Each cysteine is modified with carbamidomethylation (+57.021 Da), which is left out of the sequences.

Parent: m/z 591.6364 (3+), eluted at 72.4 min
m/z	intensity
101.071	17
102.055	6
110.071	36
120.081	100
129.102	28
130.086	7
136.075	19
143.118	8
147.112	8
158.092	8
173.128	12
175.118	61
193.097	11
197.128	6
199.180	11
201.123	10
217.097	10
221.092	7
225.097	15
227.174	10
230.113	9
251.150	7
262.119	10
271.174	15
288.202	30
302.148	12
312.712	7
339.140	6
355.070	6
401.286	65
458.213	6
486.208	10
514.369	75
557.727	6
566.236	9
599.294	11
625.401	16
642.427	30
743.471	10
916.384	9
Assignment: FNSHLSDDNTQIIIR
Probability correct: 99%
Could also be: none found
Backbone bonds with an ion: 10 of 14; Measured neutral mass: 1771.887 Da; Order taken from the database: F1-N2, S3-H4, S6-D8
Annotation: 101.071 Q immonium, 110.071 H immonium, 120.081 F immonium, 158.092 y1-17, 173.128 internal-LS-28, 175.118 y1, 199.180 internal-II-28, 201.123 internal-LS, 225.097 internal-SH, 227.174 internal-II, 230.113 internal-TQ, 251.150 internal-HL, 262.119 b2, 271.174 y2-17, 288.202 y2, 339.140 internal-NSH, 401.286 y3, 458.213 a4, 486.208 b4, 514.369 y4, 557.727 b10-17(2+), 566.236 b10(2+), 599.294 b5, 625.401 y5-17, 642.427 y5, 743.471 y6, 916.384 b8

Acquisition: The protease used was trypsin. The mass spectrometer used was Q Exactive, with HCD as the fragmentation method.